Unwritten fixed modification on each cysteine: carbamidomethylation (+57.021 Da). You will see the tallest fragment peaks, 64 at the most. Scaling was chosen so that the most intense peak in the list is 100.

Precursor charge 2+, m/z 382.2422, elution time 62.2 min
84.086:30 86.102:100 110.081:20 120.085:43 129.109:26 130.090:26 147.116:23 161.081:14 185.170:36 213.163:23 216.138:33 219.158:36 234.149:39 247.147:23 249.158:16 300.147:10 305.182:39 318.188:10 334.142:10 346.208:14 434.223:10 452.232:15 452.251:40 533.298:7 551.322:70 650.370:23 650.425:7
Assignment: IVVFASK
Assignment confidence: near certain, 99%
Calculated monoisotopic mass: 762.4640 Da
Mass error: +7.7 ppm
Share of listed intensity explained: 45%
Identified fragments:
y5 551.32
y4 452.25
y2 234.15
y3 305.18
a2 185.17
y2-H2O 216.14
y1-NH3 130.09
y1 147.12
b2 213.16
y5-H2O 533.30

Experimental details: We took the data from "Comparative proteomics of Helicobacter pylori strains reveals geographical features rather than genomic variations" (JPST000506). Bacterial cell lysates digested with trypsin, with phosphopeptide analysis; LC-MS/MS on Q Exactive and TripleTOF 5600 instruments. Experimental condition: organism: Helicobacter pylori. Peptides were generated by digestion with trypsin.